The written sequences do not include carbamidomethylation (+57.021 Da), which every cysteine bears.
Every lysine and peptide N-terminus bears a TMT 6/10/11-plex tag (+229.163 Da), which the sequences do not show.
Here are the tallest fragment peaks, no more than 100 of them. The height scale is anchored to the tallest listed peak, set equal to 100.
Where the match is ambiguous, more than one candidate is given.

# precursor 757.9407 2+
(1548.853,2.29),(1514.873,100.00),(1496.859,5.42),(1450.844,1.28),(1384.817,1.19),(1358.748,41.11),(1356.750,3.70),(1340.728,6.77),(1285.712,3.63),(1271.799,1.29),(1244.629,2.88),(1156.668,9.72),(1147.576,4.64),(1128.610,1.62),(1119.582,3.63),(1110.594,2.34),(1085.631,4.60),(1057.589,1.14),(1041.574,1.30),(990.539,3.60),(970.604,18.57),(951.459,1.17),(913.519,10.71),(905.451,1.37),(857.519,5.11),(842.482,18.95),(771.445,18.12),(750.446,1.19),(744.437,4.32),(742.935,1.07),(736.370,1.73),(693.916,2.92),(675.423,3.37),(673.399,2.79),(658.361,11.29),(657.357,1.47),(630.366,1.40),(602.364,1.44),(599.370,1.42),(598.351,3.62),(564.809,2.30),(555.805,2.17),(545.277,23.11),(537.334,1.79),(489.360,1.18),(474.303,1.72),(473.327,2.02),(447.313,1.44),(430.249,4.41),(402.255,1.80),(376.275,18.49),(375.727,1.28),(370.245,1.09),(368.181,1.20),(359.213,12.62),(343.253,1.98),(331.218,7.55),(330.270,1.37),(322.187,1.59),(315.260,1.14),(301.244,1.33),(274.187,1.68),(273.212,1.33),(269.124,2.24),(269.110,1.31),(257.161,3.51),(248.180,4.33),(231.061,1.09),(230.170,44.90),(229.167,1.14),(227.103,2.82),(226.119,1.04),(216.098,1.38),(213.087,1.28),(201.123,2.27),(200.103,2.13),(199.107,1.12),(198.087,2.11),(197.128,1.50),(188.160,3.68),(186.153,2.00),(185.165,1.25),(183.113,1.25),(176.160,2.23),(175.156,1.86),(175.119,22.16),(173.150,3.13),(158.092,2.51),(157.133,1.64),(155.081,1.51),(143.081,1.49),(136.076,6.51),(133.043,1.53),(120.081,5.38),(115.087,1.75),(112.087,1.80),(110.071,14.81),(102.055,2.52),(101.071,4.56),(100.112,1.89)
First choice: EADLLAAQSLVR - 99%
Mods: only the fixed ones
Formula: C63[13C]4H116N17[15N]O21
Bonds covered: 11 of 11
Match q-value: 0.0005
Protein: Huntingtin-interacting protein 1-related protein (HIP1R, O75146)
Residues: 567-578
Species: Homo sapiens
Observed mass: 1513.867 Da
Residues the ladder does not order: none
Fragment ions: imm. Q = 101.071 | imm. E = 102.055 | imm. R-NH3 = 112.087 | y1-NH3 = 158.092 | y1 = 175.119 | whole tag = 230.170 | y2-NH3 = 257.161 | y2 = 274.187 | a1 = 331.218 | b1 = 359.213 | y3-NH3 = 370.245 | a2 = 402.255 | b2 = 430.249 | y4 = 474.303 | b3 = 545.277 | y5 = 602.364 | a4 = 630.366 | b4 = 658.361 | y6 = 673.399 | y7 = 744.437 | b5 = 771.445 | b6 = 842.482 | y8 = 857.519 | b7 = 913.519 | y9 = 970.604 | b8 = 1041.574 | y10 = 1085.631 | b9-H2O = 1110.594 | b9 = 1128.610 | y11 = 1156.668 | precursor = 1514.873

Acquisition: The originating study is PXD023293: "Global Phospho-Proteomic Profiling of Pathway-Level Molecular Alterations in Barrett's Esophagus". Derived from Homo sapiens. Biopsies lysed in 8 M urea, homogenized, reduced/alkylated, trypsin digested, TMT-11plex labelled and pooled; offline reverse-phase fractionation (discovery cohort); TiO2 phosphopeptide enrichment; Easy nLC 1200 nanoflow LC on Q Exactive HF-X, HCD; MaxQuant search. Recorded for this sample: material: esophageal biopsy; multiplexed: Barrett's esophagus, paired adjacent normal and non-Barrett's control biopsies. Protein digestion was performed with trypsin. The peptides were measured on Q Exactive HF-X. Fragments with a clear isotope pattern were recalculated as singly charged ions.